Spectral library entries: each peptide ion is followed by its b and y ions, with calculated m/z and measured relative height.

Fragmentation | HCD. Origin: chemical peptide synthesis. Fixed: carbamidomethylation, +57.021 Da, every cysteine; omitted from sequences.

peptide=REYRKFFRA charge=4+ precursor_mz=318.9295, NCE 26
  197.116 | 10 "y3^2"
  246.156 | 260 "y2"
  270.650 | 50 "y4^2"
  286.151 | 460 "b2"
  294.164 | 90 "b6^3"
  303.161 | 360 "b4^2"
  329.856 | 470 "y7^3"
  334.698 | 20 "y5^2"
  343.187 | 10 "b7^3"
  367.209 | 549 "b5^2"
  393.224 | 999 "y3"
  395.221 | 40 "b8^3"
  412.748 | 110 "y6^2"
  440.743 | 30 "b6^2"
  449.214 | 50 "b3"
  494.280 | 90 "y7^2"
  514.277 | 30 "b7^2"
  540.293 | 260 "y4"
  558.801 | 60 "y8^2"
  605.315 | 10 "b4"
  668.388 | 30 "y5"

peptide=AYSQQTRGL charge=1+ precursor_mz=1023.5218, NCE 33
  235.108 | 400 "b2"
  322.140 | 143 "b3"
  345.224 | 200 "y3"
  446.272 | 257 "y4"
  450.198 | 228 "b4"
  574.331 | 143 "y5"
  578.257 | 400 "b5"
  679.305 | 257 "b6"
  702.389 | 143 "y6"
  789.421 | 171 "y7"
  835.406 | 999 "b7"
  892.427 | 314 "b8"

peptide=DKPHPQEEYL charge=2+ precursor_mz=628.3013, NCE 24
  132.102 | 130 "y1"
  244.129 | 130 "b2"
  295.165 | 360 "y2"
  416.701 | 10 "b7^2"
  424.208 | 20 "y3"
  478.241 | 420 "b4"
  481.222 | 270 "b8^2"
  506.740 | 10 "y8^2"
  553.250 | 20 "y4"
  562.754 | 999 "b9^2"
  570.788 | 60 "y9^2"
  575.294 | 10 "b5"
  703.352 | 50 "b6"
  778.362 | 330 "y6"
  832.395 | 70 "b7"
  915.421 | 20 "y7"
  961.437 | 350 "b8"
  1012.473 | 240 "y8"
  1124.501 | 140 "b9"

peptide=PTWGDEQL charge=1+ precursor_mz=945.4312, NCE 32
  132.102 | 40 "y1"
  199.108 | 500 "b2"
  260.160 | 170 "y2"
  385.187 | 220 "b3"
  389.203 | 60 "y3"
  442.208 | 200 "b4"
  557.235 | 999 "b5"
  561.251 | 70 "y5"
  686.278 | 430 "b6"
  747.331 | 320 "y6"
  814.337 | 350 "b7"
  848.378 | 90 "y7"

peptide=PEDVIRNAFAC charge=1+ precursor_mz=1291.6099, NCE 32
  179.048 | 40 "y1"
  227.103 | 40 "b2"
  250.086 | 30 "y2"
  342.130 | 390 "b3"
  397.154 | 30 "y3"
  441.198 | 470 "b4"
  554.282 | 110 "b5"
  710.383 | 290 "b6"
  738.335 | 80 "y6"
  824.426 | 120 "b7"
  851.419 | 90 "y7"
  895.463 | 60 "b8"
  950.488 | 999 "y8"
  1042.532 | 80 "b9"
  1065.515 | 340 "y9"
  1113.569 | 260 "b10"

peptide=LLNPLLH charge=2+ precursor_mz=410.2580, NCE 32
  156.077 | 999 "y1"
  227.175 | 240 "b2"
  240.152 | 60 "y4^2"
  269.161 | 519 "y2"
  382.245 | 70 "y3"
  438.271 | 150 "b4"
  479.298 | 410 "y4"
  593.341 | 150 "y5"

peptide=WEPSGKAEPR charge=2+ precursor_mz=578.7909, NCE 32
  175.119 | 30 "y1"
  272.172 | 330 "y2"
  316.129 | 170 "b2"
  329.188 | 30 "y6^2"
  372.704 | 80 "y7^2"
  401.214 | 20 "y3"
  421.230 | 999 "y8^2"
  472.251 | 100 "y4"
  485.751 | 30 "y9^2"
  600.346 | 10 "y5"
  657.368 | 90 "y6"
  744.400 | 100 "y7"
  841.453 | 739 "y8"
  885.410 | 30 "b8"
  970.495 | 30 "y9"

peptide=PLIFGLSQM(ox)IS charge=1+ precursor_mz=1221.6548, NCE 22
  211.144 | 10 "b2"
  324.228 | 30 "b3"
  366.169 | 20 "y3"
  471.297 | 30 "b4"
  494.228 | 40 "y4"
  528.318 | 90 "b5"
  581.260 | 60 "y5"
  641.402 | 380 "b6"
  694.344 | 60 "y6"
  728.434 | 210 "b7"
  751.365 | 200 "y7"
  856.493 | 250 "b8"
  898.434 | 290 "y8"
  1003.528 | 480 "b9"
  1011.518 | 110 "y9"
  1116.612 | 999 "b10"

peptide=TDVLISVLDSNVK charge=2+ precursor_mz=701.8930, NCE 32
  147.113 | 50 "y1"
  217.082 | 380 "b2"
  246.181 | 30 "y2"
  316.150 | 999 "b3"
  360.224 | 60 "y3"
  429.234 | 380 "b4"
  447.256 | 220 "y4"
  487.779 | 10 "y9^2"
  542.318 | 60 "b5"
  562.283 | 170 "y5"
  629.350 | 40 "b6"
  675.367 | 410 "y6"
  728.419 | 10 "b7"
  774.436 | 400 "y7"
  861.468 | 889 "y8"
  956.530 | 20 "b9"
  974.552 | 390 "y9"
  1087.636 | 180 "y10"
  1186.704 | 30 "y11"